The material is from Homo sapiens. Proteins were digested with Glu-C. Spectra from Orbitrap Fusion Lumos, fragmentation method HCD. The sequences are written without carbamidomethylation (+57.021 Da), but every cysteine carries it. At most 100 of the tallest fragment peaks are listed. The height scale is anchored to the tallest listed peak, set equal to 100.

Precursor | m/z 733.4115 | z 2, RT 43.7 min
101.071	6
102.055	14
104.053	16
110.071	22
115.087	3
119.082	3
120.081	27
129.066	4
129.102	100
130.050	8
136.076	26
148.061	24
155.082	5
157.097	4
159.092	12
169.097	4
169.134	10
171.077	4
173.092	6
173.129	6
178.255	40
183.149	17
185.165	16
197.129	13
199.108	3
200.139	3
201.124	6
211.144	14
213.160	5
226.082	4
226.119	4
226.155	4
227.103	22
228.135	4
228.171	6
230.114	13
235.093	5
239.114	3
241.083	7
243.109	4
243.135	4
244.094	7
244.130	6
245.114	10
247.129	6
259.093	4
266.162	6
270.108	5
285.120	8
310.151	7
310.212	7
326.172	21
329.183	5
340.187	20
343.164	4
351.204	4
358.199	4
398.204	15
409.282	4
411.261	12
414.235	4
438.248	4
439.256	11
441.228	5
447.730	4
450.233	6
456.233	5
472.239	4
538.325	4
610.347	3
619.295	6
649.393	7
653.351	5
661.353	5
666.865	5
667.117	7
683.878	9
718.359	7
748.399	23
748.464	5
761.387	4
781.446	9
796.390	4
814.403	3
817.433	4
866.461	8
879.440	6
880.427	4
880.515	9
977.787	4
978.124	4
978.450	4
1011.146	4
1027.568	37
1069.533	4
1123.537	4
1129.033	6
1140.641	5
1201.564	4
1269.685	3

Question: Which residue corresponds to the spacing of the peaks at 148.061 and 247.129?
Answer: Gap 99.068: valine (V), residue mass 99.068.

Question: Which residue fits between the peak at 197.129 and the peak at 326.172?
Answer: Peak-to-peak difference 129.043; matches glutamate (E), residue mass 129.043.

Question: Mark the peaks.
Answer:
y1 +E: 148.06
y2 +V: 247.13
y5 +EDK: 619.30
y6 +V: 718.36
y7 +V: 817.43
y9 +PL: 1027.57
y11 +EL: 1269.69
y12(2+) +P: 683.88
b2 +VP: 197.13
b3 +E: 326.17
b4 +L: 439.26
b6 +PL: 649.39
b7 +V: 748.46
b11(2+): 610.35
y1-18: 130.05
y3-17: 358.20
y4-18: 472.24
a2: 169.13
a4: 411.26
int. PLV: 310.21
int. PEL: 340.19
int. PLVV: 409.28
int. PLVVE: 538.33
int. PLVVED: 653.35
imm. E: 102.06

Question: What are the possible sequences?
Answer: VPELPLVVEDKVE - 0.99

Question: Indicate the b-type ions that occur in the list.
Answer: b2, b3, b4, b6, b7 and b11.

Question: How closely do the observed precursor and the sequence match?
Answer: Since the calculated m/z is 733.4111, the error works out to +0.6 ppm.